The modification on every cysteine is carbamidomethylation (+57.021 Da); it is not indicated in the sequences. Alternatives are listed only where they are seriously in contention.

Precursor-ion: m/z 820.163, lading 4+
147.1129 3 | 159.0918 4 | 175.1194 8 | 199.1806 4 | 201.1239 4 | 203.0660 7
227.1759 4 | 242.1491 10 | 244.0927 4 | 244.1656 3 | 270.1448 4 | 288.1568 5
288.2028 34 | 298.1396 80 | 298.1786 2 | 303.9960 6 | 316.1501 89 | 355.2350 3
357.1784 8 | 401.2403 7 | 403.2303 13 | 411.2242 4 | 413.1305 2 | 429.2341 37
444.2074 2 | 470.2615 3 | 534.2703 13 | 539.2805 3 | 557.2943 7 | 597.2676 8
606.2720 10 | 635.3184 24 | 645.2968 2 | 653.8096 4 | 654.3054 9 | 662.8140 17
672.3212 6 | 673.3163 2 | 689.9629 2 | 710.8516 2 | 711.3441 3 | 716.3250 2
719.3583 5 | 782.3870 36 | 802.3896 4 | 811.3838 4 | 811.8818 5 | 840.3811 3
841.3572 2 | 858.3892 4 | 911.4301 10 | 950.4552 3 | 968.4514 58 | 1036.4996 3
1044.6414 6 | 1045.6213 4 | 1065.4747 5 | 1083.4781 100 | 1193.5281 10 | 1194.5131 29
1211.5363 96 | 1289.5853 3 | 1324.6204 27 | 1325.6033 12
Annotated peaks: 175.1194 y1 +R | 288.2028 y2 +L | 782.3870 y13++ | 201.1239 b2 +LS | 716.3250 b13++
Proposed peptides:
1) LSQTSNVDKEEEAVAIEM(+15.99)NEPVQLTFALR [0.60]
Neutral mass: 3276.623 Da
Apparently also in the isolation window: DSLLQDGEFTMDLR, charge 2, m/z 820.38; its peaks: 203.0660 b2 | 316.1501 b3 | 403.2303 y3 | 429.2341 b4 | 534.2703 y4 | 557.2943 b5 | 635.3184 y5 | 672.3212 b6 | 858.3892 b8 | 911.4301 y7 | 968.4514 y8 | 1083.4781 y9 | 1211.5363 y10 | 1324.6204 y11

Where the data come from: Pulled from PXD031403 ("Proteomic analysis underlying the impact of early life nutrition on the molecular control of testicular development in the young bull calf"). Taxonomy: Bos taurus. Conditions of this sample: material: testes parenchyma. The proteins underwent trypsin digestion. How were the spectra acquired? On Q Exactive, using HCD.